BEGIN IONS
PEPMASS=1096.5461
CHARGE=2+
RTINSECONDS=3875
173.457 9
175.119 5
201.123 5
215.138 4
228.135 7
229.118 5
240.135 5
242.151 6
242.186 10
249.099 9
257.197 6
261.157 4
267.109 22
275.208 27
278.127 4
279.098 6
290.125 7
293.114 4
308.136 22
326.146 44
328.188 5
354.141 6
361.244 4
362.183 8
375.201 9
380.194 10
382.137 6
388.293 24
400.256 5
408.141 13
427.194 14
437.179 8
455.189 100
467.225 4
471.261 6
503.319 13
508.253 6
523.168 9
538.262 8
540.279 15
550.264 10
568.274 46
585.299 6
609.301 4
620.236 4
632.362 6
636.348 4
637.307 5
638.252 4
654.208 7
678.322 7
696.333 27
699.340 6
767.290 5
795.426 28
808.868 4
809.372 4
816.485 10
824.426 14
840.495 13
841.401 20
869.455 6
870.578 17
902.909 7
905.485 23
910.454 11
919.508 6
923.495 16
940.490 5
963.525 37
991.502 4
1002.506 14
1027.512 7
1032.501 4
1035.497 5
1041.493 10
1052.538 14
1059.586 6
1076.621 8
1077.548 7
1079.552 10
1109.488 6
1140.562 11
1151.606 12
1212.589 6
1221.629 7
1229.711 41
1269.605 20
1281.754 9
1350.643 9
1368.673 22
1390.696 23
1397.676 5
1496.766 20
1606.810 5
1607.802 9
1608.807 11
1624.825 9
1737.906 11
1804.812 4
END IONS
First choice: TSHEIQKVEVMDYEDLKK (very high, 99%)
Chemical formula: C95H154N24O33S; Monoisotopic mass: 2191.0831 Da; Mass error: -2.5 ppm; Share of listed intensity explained: 67%; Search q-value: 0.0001; Precursor neutral mass: 2191.078 Da; Order not shown by the fragments: T1-S2
Fragment matches:
m/z 201.12: int(VE-CO)
m/z 229.12: int(VE)
m/z 242.15: int(IQ)
m/z 242.19: int(LK)
m/z 249.10: int(HE-H2O)
m/z 257.20: y2-H2O
m/z 267.11: int(HE)
m/z 275.21: y2
m/z 279.10: int(DY)
m/z 293.11: int(YE)
m/z 308.14: b3-H2O
m/z 326.15: b3
m/z 328.19: int(VEV)
m/z 354.14: int(SHE)
m/z 362.18: int(HEI-H2O)
m/z 380.19: int(HEI)
m/z 388.29: y3
m/z 408.14: int(DYE)
m/z 427.19: a4
m/z 437.18: b4-H2O
m/z 455.19: b4
m/z 467.23: int(SHEI)
m/z 503.32: y4
m/z 508.25: int(HEIQ)
m/z 523.17: int(DYED)
m/z 540.28: a5
m/z 550.26: b5-H2O
m/z 568.27: b5
m/z 632.36: y5
m/z 678.32: b6-H2O
m/z 696.33: b6
m/z 699.34: b12²⁺
m/z 795.43: y6
m/z 824.43: b7
m/z 869.46: y14²⁺
m/z 902.91: b15²⁺
m/z 905.49: b8-H2O
m/z 910.45: y7
m/z 923.50: b8
m/z 1002.51: y16²⁺
m/z 1041.49: y8
m/z 1052.54: b9
m/z 1140.56: y9
m/z 1151.61: b10
m/z 1269.61: y10
m/z 1368.67: y11
m/z 1397.68: b12
m/z 1496.77: y12
m/z 1606.81: y13-H2O
m/z 1607.80: y13-NH3
m/z 1608.81: y13-NH3+i
m/z 1624.83: y13
m/z 1737.91: y14
m/z 1804.81: b15

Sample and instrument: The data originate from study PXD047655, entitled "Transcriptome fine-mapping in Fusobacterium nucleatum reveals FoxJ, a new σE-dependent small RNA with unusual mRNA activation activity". Organism: Fusobacterium nucleatum subsp. nucleatum ATCC 23726. Recorded for this sample: strain: ATCC 23726; material: cells; genome: NZ_CP028109.1. Protease for the digest: trypsin. The instrument in this experiment was Orbitrap Fusion; ions were fragmented by HCD.